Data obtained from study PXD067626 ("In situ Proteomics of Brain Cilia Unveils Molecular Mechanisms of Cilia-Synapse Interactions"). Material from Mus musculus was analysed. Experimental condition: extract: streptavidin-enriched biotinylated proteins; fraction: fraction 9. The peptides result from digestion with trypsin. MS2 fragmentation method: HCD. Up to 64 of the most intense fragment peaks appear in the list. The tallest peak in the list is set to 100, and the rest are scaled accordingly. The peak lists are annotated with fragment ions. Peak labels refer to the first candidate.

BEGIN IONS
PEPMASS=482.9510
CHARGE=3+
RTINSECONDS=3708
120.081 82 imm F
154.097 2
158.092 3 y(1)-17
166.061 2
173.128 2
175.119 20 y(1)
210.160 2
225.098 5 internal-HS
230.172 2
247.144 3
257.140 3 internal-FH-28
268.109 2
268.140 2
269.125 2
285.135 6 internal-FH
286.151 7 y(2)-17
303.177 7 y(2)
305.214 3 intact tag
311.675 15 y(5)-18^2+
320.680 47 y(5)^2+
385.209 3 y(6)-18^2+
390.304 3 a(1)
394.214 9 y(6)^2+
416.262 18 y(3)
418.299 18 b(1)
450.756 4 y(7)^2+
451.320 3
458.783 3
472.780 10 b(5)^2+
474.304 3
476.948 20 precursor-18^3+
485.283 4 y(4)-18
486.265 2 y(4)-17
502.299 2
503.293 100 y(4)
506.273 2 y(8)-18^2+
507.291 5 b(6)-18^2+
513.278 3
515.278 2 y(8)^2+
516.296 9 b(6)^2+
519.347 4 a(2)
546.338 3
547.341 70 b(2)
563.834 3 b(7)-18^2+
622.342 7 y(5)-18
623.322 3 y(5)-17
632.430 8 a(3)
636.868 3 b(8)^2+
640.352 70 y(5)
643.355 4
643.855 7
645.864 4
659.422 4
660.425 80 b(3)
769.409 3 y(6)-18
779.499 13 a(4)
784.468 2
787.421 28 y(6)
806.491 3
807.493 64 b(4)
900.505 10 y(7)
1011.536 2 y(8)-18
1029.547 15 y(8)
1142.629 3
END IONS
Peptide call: [TMTpro]-LELFHSIQR (confidence 99%)
Modified residues: a TMTpro tag on the N-terminus | Error: -0.3 ppm | Taxon: Mus musculus